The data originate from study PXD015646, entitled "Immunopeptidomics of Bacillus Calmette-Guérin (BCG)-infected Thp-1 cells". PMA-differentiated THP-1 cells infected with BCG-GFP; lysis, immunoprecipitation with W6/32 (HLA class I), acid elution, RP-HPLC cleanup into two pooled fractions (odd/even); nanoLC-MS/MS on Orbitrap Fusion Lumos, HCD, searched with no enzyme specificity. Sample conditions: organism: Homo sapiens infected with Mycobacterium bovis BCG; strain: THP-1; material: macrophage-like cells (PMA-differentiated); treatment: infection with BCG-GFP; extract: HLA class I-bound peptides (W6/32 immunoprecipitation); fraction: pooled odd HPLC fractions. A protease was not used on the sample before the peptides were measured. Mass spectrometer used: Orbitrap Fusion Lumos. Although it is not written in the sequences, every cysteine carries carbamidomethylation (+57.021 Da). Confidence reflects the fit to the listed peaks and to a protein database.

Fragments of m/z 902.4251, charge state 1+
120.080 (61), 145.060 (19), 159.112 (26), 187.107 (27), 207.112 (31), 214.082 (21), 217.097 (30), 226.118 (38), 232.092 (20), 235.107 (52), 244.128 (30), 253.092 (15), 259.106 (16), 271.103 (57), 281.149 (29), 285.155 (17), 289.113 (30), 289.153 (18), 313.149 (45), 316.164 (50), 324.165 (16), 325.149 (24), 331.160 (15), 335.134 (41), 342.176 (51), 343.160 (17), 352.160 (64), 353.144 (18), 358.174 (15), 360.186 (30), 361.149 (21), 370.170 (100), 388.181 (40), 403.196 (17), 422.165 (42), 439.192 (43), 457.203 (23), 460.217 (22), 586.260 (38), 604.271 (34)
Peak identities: 120.080 Imm-F; 207.112 a2; 235.107 b2; 281.149 y2; 460.217 b5-H2O; 604.271 b7-H2O
Suggested sequence: FSVGSGSVY
Chance of being right: 0.90
Molecular formula: C41H59N9O14
Error: -0.4 ppm
Protein match: Proteasome subunit beta type-5 (PSMB5, P28074)